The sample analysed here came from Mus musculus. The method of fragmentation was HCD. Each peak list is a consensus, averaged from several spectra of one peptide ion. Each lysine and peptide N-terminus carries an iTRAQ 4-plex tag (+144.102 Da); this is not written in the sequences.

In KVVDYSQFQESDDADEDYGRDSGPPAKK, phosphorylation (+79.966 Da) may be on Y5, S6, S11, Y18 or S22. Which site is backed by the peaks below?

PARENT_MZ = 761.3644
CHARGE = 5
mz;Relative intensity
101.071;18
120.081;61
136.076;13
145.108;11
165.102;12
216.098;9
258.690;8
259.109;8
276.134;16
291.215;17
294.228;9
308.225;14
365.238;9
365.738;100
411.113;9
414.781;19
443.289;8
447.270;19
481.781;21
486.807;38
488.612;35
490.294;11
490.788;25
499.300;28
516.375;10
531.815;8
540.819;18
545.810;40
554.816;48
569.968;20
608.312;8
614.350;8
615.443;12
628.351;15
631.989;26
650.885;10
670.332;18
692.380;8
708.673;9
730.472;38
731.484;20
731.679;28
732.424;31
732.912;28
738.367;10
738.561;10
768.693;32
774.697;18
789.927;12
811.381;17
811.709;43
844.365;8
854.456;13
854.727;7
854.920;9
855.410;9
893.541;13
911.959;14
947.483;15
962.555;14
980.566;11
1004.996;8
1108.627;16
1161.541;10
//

The modification resides on S11; written in full, KVVDYSQFQES(ph)DDADEDYGRDSGPPAKK. Judged by b6++ at 490.788, b7++ at 554.816 and b7+ at 1108.627, the fit is to S11 and not to S6. Supporting ion data: b5++ at 447.270, b6++ at 490.788 and b7++ at 554.816. Fit: S11, not Y5. Supporting ion data: y11+++ at 488.612, y13+++ at 569.968 and y15+++ at 631.989. Fit: S11, not Y18.

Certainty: 99%
Labelled peaks: Imm-Q (101.071), Imm-F (120.081), Imm-Y (136.076), intact tag (145.108), int. SQ (216.098), b2++ (258.690), int. QF (276.134), y1+ (291.215), b3++ (308.225), b4++ (365.738), y5++ (414.781), y6++ (443.289), b5++ (447.270), b6-H2O++ (481.781), y7++ (486.807), y11+++ (488.612), b6++ (490.788), b2+ (516.375), b7-H2O++ (545.810), b7++ (554.816), y13+++ (569.968), y14+++ (608.312), b3+ (615.443), b8++ (628.351), y15+++ (631.989), y10++ (650.885), y16+++ (670.332), b9++ (692.380), y17+++ (708.673), b4+ (730.472), b4+ isotope (731.484), y12++ (789.927), y13++ (854.456), b5+ (893.541), y14++ (911.959), y15++ (947.483), b6-H2O+ (962.555), b6+ (980.566), y16++ (1004.996), b7+ (1108.627), y19-H3PO4++ (1161.541)